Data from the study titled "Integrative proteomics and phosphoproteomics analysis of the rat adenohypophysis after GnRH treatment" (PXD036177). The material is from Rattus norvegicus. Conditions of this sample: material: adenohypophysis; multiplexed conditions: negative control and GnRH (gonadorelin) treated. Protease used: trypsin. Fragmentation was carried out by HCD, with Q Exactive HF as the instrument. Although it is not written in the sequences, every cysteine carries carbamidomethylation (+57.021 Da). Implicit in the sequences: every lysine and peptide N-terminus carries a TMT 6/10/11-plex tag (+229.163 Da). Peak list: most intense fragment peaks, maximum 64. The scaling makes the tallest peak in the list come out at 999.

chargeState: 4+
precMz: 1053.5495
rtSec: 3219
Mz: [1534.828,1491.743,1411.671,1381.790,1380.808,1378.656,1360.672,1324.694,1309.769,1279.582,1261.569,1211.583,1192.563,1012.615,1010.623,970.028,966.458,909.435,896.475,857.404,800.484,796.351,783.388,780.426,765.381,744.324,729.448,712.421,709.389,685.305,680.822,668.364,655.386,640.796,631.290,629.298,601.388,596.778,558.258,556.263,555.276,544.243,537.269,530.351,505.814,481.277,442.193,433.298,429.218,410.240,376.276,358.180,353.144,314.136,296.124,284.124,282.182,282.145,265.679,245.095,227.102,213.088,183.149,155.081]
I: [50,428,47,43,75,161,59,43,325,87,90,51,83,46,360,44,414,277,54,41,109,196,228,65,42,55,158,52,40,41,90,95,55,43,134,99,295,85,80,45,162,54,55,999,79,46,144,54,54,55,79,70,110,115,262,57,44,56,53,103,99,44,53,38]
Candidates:
1. FCSGDLGPESVLPDTQLLDPM(+15.99)LAEAPTTPLAQAPGK (90%)
Bonds covered: 17 of 35; Taxon: Rattus norvegicus; Order taken from the database: F1-C2, S3-D5, P8-E9, P13-E24, P26-T28, P29-L30
Fragment ions: 376.28 = y1 +K, 433.30 = y2 +G, 530.35 = y3 +P, 265.68 = y3++, 601.39 = y4 +A, 729.45 = y5 +Q, 800.48 = y6 +A, 1010.62 = y8 +PL, 505.81 = y8++, 1309.77 = y11 +PTT, 655.39 = y11++, 1380.81 = y12 +A, 537.27 = b2 +FC, 796.35 = b5 +SGD, 909.44 = b6 +L, 966.46 = b7 +G, 1192.56 = b9 +PE, 1279.58 = b10 +S, 1378.66 = b11 +V, 1491.74 = b12 +L, 712.42 = y5-NH3, 1261.57 = b10-H2O, 155.08 = int GP, 213.09 = int PD, 227.10 = int PE, 245.10 = int PM(+15.99), 282.18 = int PLA, 284.12 = int GPE, 296.12 = int PES-H2O, 314.14 = int PES, 358.18 = int PM(+15.99)L, 410.24 = int PLAQ, 429.22 = int PM(+15.99)LA, 442.19 = int PDTQ, 481.28 = int PLAQA, 555.28 = int PDTQL, 558.26 = int PM(+15.99)LAE, 629.30 = int PM(+15.99)LAEA, 668.36 = int PDTQLL